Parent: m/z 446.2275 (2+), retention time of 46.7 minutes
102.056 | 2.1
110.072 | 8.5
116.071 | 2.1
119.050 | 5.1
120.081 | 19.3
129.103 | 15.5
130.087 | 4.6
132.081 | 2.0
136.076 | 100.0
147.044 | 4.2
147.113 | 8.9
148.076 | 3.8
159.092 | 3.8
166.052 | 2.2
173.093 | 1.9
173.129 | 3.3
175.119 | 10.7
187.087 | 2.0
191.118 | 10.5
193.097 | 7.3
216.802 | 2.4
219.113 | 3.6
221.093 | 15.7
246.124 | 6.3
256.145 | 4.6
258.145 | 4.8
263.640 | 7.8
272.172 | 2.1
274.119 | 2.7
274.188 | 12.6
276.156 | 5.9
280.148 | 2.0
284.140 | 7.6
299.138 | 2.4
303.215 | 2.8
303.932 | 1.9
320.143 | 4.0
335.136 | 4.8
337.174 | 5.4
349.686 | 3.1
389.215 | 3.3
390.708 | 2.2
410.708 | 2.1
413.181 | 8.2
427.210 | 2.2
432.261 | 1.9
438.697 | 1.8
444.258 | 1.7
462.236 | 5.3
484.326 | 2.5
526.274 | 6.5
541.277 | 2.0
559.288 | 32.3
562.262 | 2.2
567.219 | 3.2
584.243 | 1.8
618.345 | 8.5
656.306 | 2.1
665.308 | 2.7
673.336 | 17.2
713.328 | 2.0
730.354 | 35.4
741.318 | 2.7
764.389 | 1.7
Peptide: AFFHDVR (confidence 0.99)
Modifications: none; Elemental formula: C42H58N12O10; Calculated mass: 890.4399 Da; Precursor error: +0.6 ppm; Bond coverage: 6 of 6; Species: Mus musculus; Residues whose order the peaks leave open: none
Fragment matches: 110.072 is immonium H, 120.081 is immonium F, 175.119 is y1, 191.118 is a2, 219.113 is b2, 263.640 is y4++, 274.188 is y2, 337.174 is y5++, 389.215 is y3, 410.708 is y6++, 526.274 is y4, 673.336 is y5
Looks chimeric with: YGNPWEK [z=2] - 147.113 is y1, 221.093 is b2, 276.156 is y2, 335.136 is b3, 462.236 is y3, 559.288 is y4, 730.354 is y6

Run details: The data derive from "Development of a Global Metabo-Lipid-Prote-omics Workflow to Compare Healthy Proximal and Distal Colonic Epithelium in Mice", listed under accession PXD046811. The sample was taken from Mus musculus. Sample details: genotype: wild type; health: healthy. The proteins were cleaved with trypsin. Setup: Q Exactive HF-X, HCD.